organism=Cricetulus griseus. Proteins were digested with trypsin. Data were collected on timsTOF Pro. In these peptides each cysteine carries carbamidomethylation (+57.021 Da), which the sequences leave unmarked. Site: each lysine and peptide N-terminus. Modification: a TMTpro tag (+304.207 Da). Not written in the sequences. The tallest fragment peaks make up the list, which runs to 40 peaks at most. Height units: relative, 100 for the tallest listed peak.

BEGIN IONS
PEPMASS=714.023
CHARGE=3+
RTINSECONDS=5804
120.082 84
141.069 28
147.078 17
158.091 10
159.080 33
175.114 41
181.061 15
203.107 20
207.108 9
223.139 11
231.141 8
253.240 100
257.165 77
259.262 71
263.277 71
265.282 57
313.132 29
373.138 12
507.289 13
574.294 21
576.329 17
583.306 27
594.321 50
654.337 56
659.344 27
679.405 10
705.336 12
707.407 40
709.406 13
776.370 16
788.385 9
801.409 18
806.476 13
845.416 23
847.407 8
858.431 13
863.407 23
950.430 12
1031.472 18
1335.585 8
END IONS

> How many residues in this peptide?
It contains 17 residues.

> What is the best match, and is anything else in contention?
AMSLVSSEGEGEQNEIR (confident)

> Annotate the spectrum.
y5 659.344; y6 +E 788.385; y7 +G 845.416; y9 +GE 1031.472; b2 +AM 507.289; b3 +S 594.321; b4 +L 707.407; b5 +V 806.476; y1-NH3 158.091
Looks chimeric with: YDAFGEDSSSAMGVENR [z=3] - y5 574.294; b2 583.306; b3 654.337; y6 705.336; y7 776.370; b4 801.409; b5 858.431; y9 950.430